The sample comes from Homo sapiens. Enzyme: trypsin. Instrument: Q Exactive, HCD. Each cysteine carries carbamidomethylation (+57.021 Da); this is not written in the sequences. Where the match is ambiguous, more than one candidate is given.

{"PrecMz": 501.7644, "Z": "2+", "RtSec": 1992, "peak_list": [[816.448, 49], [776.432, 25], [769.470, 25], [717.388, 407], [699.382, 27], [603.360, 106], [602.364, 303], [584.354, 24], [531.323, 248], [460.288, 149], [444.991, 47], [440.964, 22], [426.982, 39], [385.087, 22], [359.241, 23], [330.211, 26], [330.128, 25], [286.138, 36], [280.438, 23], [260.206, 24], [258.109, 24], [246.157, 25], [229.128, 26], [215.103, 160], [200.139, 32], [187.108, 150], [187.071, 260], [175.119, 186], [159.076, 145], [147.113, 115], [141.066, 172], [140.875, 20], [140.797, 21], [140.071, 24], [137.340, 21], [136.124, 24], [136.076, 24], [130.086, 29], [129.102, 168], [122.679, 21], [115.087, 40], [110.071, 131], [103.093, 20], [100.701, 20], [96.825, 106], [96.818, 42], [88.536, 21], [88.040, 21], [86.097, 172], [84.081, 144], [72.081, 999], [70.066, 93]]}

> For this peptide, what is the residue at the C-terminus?
R, that is, arginine.

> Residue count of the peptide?
Residues: 10.

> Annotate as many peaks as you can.
72.081 (immonium V), 86.097 (immonium L/I), 88.040 (immonium D), 159.076 (a2), 175.119 (y1), 187.071 (b2), 187.108 (DV-CO internal), 215.103 (DV internal), 229.128 (y2-NH3), 246.157 (y2), 258.109 (DAA internal), 286.138 (b3), 330.128 (DVD internal), 359.241 (y3), 460.288 (y4), 531.323 (y5), 584.354 (y6-H2O), 602.364 (y6), 699.382 (y7-H2O), 717.388 (y7)

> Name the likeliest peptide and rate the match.
#1 ADVDAATLAR (prob. 99%)

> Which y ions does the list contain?
y1, y2, y3, y4, y5, y6 and y7.

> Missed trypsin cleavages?
No.